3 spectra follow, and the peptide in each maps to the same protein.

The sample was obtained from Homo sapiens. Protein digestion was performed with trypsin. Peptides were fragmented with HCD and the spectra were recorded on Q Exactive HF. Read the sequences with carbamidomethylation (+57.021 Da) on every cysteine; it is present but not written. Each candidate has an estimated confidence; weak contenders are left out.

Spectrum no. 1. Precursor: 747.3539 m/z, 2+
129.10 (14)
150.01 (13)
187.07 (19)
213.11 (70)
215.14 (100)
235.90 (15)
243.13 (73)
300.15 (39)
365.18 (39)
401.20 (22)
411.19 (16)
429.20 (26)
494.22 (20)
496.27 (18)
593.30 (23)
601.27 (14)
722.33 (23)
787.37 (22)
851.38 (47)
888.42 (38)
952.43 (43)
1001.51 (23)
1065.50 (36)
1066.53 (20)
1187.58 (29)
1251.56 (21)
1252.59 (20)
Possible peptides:
1. LEGELTEEVEM(ox)AK (confidence 0.99)
Assigned peaks: a2 215.14, b2 243.13, y7 851.38, y8 952.43, y3 365.18, b3 300.15, y8-CH4SO 888.42, y9 1065.50, y11-CH4SO 1187.58, b4 429.20, y9-CH4SO 1001.51, y5 593.30, y6 722.33, a4 401.20, y11 1251.56, y4 494.22, internal-EG 187.07, b4-H2O 411.19, y1-H2O 129.10

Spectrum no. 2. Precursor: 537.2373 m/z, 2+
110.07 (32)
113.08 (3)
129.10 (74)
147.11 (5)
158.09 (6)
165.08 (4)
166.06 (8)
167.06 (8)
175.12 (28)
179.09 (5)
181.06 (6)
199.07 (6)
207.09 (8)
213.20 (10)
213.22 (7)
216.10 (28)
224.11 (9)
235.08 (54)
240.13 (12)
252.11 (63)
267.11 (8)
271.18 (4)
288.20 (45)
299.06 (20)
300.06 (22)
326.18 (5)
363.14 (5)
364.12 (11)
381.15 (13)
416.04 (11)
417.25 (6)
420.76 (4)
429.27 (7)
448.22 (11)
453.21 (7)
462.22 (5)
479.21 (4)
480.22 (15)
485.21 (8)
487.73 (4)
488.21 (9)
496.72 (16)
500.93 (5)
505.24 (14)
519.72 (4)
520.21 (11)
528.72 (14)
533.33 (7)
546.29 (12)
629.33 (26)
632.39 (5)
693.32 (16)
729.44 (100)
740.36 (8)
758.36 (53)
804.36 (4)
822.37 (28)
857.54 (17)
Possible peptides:
1. NHEM(ox)EEIR (confidence 0.99)
Assigned peaks: b2 252.11, b2-NH3 235.08, y6-CH4SO 758.36, y2 288.20, imm(H) 110.07, y1 175.12, y6 822.37, y5-CH4SO 629.33, y5 693.32, y7^2 480.22, precursor-NH3^2 528.72, precursor-CH4SO^2 505.24, b3 381.15, y4 546.29, y7-CH4SO^2 448.22, b3-NH3 364.12, a2 224.11, y1-NH3 158.09, y3 417.25, b3-H2O 363.14, y6-H2O 804.36, y2-NH3 271.18

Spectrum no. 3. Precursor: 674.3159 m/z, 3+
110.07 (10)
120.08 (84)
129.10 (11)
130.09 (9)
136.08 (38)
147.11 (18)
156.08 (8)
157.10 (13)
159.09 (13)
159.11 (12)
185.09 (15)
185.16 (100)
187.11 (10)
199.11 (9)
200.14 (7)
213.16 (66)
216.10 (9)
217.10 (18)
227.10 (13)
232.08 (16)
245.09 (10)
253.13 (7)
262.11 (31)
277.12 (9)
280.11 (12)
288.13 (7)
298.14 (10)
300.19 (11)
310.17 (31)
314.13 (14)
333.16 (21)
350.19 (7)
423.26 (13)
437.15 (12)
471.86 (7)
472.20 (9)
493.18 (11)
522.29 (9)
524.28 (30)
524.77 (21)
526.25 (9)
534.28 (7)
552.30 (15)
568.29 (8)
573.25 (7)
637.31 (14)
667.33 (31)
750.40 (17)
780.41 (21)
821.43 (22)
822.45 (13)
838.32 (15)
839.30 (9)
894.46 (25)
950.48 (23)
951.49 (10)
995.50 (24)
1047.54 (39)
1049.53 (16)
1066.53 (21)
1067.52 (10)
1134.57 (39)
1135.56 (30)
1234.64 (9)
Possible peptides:
1. FNACFESVATNIDEIYK (confidence 0.99)
Assigned peaks: imm(F) 120.08, imm(Y) 136.08, b2 262.11, y5 667.33, y2 310.17, y7 894.46, y8 995.50, b3 333.16, y9-H2O^2 524.77, y6 780.41, y9 1066.53, y1 147.11, y9-NH3 1049.53, internal-AC 232.08, y4 552.30, b7-H2O 838.32, y3 423.26, internal-CFE 437.15, internal-SV-CO 159.11, y1-H2O 129.10, b4 493.18, internal-SV 187.11, b2-NH3 245.09, y1-NH3 130.09, internal-TN 216.10, y11-H2O 1234.64, b7-NH3 839.30, internal-FE 277.12, internal-NIDE 472.20, y4-H2O 534.28

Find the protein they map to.
Structural maintenance of chromosomes protein 1A (SMC1A, Q14683).

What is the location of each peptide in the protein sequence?
LEGELTEEVEMAK (455-467), NHEMEEIR (888-895), FNACFESVATNIDEIYK (1070-1086).

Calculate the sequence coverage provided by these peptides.
The coverage comes to 38 of 1233 residues, or 3%.